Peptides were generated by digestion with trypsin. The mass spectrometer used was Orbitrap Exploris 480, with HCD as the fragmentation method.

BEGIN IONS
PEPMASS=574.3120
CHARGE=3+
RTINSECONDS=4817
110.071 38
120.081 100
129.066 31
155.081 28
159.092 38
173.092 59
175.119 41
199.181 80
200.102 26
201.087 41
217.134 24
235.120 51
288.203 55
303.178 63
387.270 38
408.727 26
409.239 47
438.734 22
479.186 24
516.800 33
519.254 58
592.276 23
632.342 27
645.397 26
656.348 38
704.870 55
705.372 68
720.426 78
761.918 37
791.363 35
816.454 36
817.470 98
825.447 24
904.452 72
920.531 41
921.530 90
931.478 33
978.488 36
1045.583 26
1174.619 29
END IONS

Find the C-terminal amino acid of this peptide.
Arginine [R].

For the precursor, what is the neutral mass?
1719.914 Da, which is the difference m/z − 1.00728 multiplied by 3.

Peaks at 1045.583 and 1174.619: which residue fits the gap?
Observed 129.036, residue mass 129.043, matched to glutamate (E).

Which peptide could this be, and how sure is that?
AGALPHEDLPFWLVR
Assignment confidence: 99%

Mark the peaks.
immonium H = 110.071; immonium F = 120.081; b2 = 129.066; immonium W = 159.092; y1 = 175.119; b3 = 200.102; int. PH = 235.120; y3 = 387.270; y6^2 = 409.239; int. PHED = 479.186; int. PHEDL = 592.276; y10^2 = 656.348; y11^2 = 704.870; y11^2+i = 705.372; y5 = 720.426; b8 = 791.363; y6 = 817.470; y14^2 = 825.447; b9 = 904.452; y8 = 1045.583; y9 = 1174.619

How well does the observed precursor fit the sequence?
The calculated value is m/z 574.3105, and the resulting error is +2.6 ppm.

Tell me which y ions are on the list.
y1, y3, y5, y6, y8, y9, y10, y11 and y14.

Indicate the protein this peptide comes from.
Lipase maturation factor 2 (Lmf2, Q8C3X8), residues 157 to 171.

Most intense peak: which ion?
The peak at m/z 120.081 belongs to immonium F, i.e. the immonium ion of phenylalanine.